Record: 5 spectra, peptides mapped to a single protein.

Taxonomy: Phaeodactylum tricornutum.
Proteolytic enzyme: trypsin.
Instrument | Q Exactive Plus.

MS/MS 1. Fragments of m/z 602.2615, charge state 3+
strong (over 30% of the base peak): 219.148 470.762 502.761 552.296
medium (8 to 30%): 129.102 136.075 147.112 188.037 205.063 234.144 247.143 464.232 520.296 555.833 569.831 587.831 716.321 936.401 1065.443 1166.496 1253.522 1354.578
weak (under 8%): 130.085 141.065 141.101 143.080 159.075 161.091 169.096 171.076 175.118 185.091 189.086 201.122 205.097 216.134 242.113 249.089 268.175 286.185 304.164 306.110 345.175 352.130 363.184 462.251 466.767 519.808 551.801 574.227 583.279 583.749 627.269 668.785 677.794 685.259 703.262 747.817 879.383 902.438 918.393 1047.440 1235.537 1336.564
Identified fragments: 219.148 is a2, 129.102 is y1-18, 936.401 is y8, 234.144 is y2, 1166.496 is y10, 136.075 is imm Y, 1065.443 is y9, 716.321 is y6, 247.143 is b2, 147.112 is y1, 464.232 is y4, 1354.578 is y12, 1253.522 is y11, 130.085 is y1-17, 304.164 is b3, 352.130 is internal FGM[Oxidation], 306.110 is internal GM[Oxidation]T, 583.279 is y5-18, 677.794 is y12^2, 1047.440 is y9-18, 627.269 is y11^2, 918.393 is y8-18, 879.383 is y7, 583.749 is y10^2, 345.175 is y3-18, 1336.564 is y12-18, 216.134 is y2-18, 363.184 is y3, 668.785 is y12-18^2
Call: VFGM[Oxidation]TSTEGYDHTESK (prob. 0.99)

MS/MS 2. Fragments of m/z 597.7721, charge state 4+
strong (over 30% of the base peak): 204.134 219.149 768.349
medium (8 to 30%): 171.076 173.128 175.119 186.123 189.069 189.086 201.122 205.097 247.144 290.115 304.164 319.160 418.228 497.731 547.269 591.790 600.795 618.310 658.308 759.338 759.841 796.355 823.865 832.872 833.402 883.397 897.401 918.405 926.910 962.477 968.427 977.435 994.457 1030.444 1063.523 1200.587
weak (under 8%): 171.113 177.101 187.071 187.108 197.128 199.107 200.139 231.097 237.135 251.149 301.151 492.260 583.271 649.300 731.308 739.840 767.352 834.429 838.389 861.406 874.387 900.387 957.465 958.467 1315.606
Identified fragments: 219.149 is a2, 204.134 is y2, 768.349 is y14^2, 926.910 is y17^2, 304.164 is b3, 319.160 is y3, 977.435 is y18^2, 247.144 is b2, 189.069 is internal GM, 883.397 is y16^2, 1063.523 is y10, 832.872 is y15^2, 618.310 is y6, 205.097 is internal FG, 171.076 is internal TS-18, 418.228 is y4, 823.865 is y15-18^2, 189.086 is internal TS, 547.269 is y5, 600.795 is y11^2, 962.477 is y9, 1200.587 is y11, 759.841 is y14-17^2, 918.405 is y17-17^2, 658.308 is y12^2, 759.338 is y14-18^2, 290.115 is internal GMT, 186.123 is y2-18, 968.427 is y18-18^2, 591.790 is y11-18^2, 874.387 is y16-18^2, 231.097 is internal TE, 177.101 is internal FG-28, 187.071 is internal EG, 1315.606 is y12, 200.139 is internal KA, 739.840 is y13^2, 187.108 is y2-17, 301.151 is y3-18, 649.300 is y12-18^2
Call: VFGMTSTEGYDHTESKAEVDGK (prob. 0.99)

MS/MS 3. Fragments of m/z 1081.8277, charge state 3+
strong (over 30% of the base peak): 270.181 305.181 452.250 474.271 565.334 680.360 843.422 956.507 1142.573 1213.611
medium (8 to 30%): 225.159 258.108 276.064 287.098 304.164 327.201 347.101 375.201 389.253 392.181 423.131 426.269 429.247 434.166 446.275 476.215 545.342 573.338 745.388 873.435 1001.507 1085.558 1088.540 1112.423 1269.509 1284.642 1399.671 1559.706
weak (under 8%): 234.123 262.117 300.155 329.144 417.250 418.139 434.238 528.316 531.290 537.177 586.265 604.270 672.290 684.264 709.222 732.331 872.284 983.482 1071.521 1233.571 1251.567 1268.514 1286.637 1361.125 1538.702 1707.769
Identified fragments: 1142.573 is y10, 305.181 is y3, 1213.611 is y11, 452.250 is y4, 843.422 is y7, 474.271 is b5, 956.507 is y8, 270.181 is b3, 680.360 is y6, 565.334 is y5, 347.101 is internal C[Carbamidomethyl]DA, 573.338 is b6, 1284.642 is y12, 1399.671 is y13, 276.064 is internal C[Carbamidomethyl]D, 1559.706 is y14, 375.201 is internal AVFG, 1085.558 is y9, 446.275 is a5, 392.181 is internal LYD, 304.164 is internal VFG, 1001.507 is b10, 545.342 is a6, 287.098 is internal GDN, 423.131 is internal FC[Carbamidomethyl]D, 434.166 is internal GDNF, 745.388 is b8, 1088.540 is b11, 258.108 is internal DAA, 389.253 is a4, 300.155 is internal GEL, 537.177 is internal DNFC[Carbamidomethyl], 234.123 is internal NF-28, 418.139 is internal C[Carbamidomethyl]DAA, 329.144 is internal GVGD, 417.250 is b4, 434.238 is y4-18, 262.117 is internal NF
Call: VAVFGVGDQQSYGDNFC[Carbamidomethyl]DAAGELYDLFSAK (prob. 0.99)

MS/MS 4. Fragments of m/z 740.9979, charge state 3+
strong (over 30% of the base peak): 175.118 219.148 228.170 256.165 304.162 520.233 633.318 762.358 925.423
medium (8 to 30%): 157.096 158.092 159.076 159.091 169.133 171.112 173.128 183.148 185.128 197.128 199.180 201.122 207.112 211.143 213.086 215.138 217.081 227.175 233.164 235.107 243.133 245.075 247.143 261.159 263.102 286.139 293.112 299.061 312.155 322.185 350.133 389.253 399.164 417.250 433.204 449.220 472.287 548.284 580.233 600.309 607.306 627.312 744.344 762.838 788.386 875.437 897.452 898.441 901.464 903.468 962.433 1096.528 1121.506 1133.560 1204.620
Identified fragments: 762.358 is y6, 304.162 is b3, 633.318 is y5, 925.423 is y7, 520.233 is y4, 219.148 is a2, 175.118 is y1, 247.143 is b2, 201.122 is internal LS, 215.138 is internal EL-28, 173.128 is internal LS-28, 389.253 is a4, 744.344 is y6-18, 433.204 is y3, 417.250 is b4, 157.096 is internal VG, 263.102 is internal FD, 245.075 is internal DE, 243.133 is internal EL, 158.092 is y1-17, 548.284 is b5, 235.107 is internal FD-28, 171.112 is internal GL, 293.112 is internal YE, 449.220 is internal GLMF, 217.081 is internal SE
Call: FVGLMFDEDNQYELSEER (prob. 0.99)

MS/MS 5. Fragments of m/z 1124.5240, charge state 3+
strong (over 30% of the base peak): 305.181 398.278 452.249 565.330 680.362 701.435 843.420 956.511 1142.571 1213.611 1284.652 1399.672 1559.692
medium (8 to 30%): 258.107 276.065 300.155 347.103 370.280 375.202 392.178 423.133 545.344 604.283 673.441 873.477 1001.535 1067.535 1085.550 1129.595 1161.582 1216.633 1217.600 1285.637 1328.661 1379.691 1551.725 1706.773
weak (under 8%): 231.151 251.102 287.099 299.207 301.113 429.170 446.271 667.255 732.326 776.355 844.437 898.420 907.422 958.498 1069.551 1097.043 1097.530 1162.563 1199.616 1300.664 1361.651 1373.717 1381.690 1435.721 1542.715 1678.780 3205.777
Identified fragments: 1142.571 is y10, 1213.611 is y11, 452.249 is y4, 305.181 is y3, 843.420 is y7, 701.435 is b7, 956.511 is y8, 680.362 is y6, 1399.672 is y13, 565.330 is y5, 1284.652 is y12, 398.278 is b4, 1559.692 is y14, 347.103 is internal C[Carbamidomethyl]DA, 873.477 is b9, 545.344 is b5, 1129.595 is b11, 1001.535 is b10, 1379.691 is b13, 370.280 is a4, 1085.550 is y9, 1216.633 is b12, 1706.773 is y15, 392.178 is internal LYD, 1067.535 is y9-18, 276.065 is internal C[Carbamidomethyl]D, 673.441 is a7, 300.155 is internal GEL, 1551.725 is b15, 375.202 is internal AVFG, 423.133 is internal FC[Carbamidomethyl]D, 258.107 is internal DAA, 301.113 is internal GDQ, 287.099 is internal GDN, 1199.616 is b12-17, 299.207 is b3, 429.170 is internal GDQQ, 251.102 is internal SY, 898.420 is b17-17^2
Call: KVAVFGVGDQQSYGDNFC[Carbamidomethyl]DAAGELYDLFSAK (prob. 0.99)

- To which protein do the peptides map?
  Flavodoxin-like domain-containing protein (PTTT1_LOCUS35102, A0A8J9X989).

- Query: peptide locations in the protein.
  KVAVFGVGDQQSYGDNFCDAAGELYDLFSAK (120-150), VAVFGVGDQQSYGDNFCDAAGELYDLFSAK (121-150), VFGMTSTEGYDHTESK (154-169), VFGMTSTEGYDHTESKAEVDGK (154-175), FVGLMFDEDNQYELSEER (176-193).

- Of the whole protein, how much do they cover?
  Sequence coverage: 71/207 residues, 34%.